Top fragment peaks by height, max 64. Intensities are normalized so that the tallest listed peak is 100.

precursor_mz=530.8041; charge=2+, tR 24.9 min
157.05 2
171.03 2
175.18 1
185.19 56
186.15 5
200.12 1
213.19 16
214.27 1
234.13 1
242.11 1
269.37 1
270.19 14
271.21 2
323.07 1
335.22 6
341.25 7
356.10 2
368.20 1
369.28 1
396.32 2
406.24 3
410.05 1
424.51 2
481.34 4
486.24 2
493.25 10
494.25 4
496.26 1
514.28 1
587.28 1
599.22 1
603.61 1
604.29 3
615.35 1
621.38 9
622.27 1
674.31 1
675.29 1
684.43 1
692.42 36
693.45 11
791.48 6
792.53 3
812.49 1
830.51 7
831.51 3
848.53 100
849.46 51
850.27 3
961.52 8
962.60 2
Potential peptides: {"VIGVAQSATSK": "99%"}
PTMs: none; Molecular formula: C45H81N13O16; Monoisotopic mass: 1059.5924 Da; Error: +1.2 ppm; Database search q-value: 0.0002; Order not shown by the fragments: T9-K11
Marked peaks: a2 at 185.19, b2 at 213.19, b3 at 270.19, y3 at 335.22, a4 at 341.25, y4 at 406.24, y10++ at 481.34, y5 at 493.25, y5 iso1 at 494.25, y6-NH3 at 604.29, y6 at 621.38, y6 iso1 at 622.27, y7 at 692.42, y7 iso1 at 693.45, y8 at 791.48, y8 iso1 at 792.53, y9-H2O at 830.51, y9 at 848.53, y9 iso1 at 849.46, y10 at 961.52, y10 iso1 at 962.60

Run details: Sample details: organism: enrichment culture (Acetobacterium wieringae and Comamonas sp.); material: cells; medium: H2/bicarbonate minimal medium; treatment: no isoprene; time: 10 days. The digest was prepared with trypsin. The instrument was Orbitrap Fusion Lumos, and the fragmentation method was HCD. Expect fragment mass errors of up to 0.5 m/z.